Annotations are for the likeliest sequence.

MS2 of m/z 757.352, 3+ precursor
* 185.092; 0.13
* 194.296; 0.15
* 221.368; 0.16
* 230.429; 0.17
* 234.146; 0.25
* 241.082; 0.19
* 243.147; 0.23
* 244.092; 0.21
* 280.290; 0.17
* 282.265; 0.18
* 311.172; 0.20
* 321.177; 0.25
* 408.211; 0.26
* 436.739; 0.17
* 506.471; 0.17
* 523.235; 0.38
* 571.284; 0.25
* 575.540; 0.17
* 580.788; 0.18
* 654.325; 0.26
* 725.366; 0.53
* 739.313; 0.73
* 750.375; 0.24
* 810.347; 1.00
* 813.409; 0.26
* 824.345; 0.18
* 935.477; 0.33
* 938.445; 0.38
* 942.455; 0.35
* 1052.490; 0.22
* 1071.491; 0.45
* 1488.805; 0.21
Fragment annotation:
  234.146 y2 +SK
  321.177 y3 +S
  408.211 y4 +S
  523.235 y5 +D
  739.313 y7 +TD
  810.347 y8 +A
  938.445 y9 +K
  1052.490 y10 +N
  571.284 b5
  813.409 b7 +IE
  942.455 b8 +E
  1071.491 b9 +E
  311.172 b3-NH3
  243.147 internal-NK
  244.092 internal-NE
Best match: KAQNEIEEEFNKATDDSSSK
Confidence: 99%
Mods: none; Elemental formula: C93H148N26O40; Matched intensity: 60%; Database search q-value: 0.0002; Observed mass: 2269.034 Da; Stretches of unproven order: K1-E5, I6-E7, T14-D15, S19-K20

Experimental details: This one is from Chlorobaculum tepidum TLS. Conditions of this sample: material: extracellular sulfur globules; time: 40 hours post incubation. Cleaved with trypsin. Tandem mass spectra were obtained by HCD.